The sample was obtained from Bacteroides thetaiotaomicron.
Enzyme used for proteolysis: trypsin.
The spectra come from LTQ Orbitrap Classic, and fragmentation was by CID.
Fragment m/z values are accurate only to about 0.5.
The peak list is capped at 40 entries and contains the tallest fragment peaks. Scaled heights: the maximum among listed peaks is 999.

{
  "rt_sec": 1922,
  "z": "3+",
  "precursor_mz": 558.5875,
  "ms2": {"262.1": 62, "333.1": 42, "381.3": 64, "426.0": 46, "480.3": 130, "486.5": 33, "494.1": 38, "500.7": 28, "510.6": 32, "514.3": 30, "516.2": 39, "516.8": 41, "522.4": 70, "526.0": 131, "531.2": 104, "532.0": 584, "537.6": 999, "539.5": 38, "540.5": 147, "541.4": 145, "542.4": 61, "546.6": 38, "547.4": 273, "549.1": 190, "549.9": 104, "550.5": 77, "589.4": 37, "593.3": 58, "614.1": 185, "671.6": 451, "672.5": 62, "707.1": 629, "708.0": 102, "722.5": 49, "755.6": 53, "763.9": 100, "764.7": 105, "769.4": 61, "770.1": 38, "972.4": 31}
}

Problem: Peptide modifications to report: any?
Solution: Yes. On the peptide: oxidation on M1 and oxidation on M5.

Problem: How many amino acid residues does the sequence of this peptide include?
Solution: Number of residues: 14.

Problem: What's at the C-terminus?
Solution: Lysine (K).

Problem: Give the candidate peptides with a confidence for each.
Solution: M[+15.9949]NADM[+15.9949]NDKEIVFSK [99%]

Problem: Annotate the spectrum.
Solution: 262.1: b2; 333.1: b3; 381.3: y3; 426.0: y7++; 480.3: y4; 531.2: y9-H2O++; 540.5: y9++; 593.3: y5; 614.1: y10++; 671.6: y11++; 707.1: y12++; 722.5: y6; 763.9: y13++; 764.7: b13++

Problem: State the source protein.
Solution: PUR family DNA/RNA-binding protein (KQP74_12720, A0AB38U7G6), residues 8 to 21; it is shared, with other genes numbering 3.

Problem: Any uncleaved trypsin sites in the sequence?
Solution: 1 (after K8).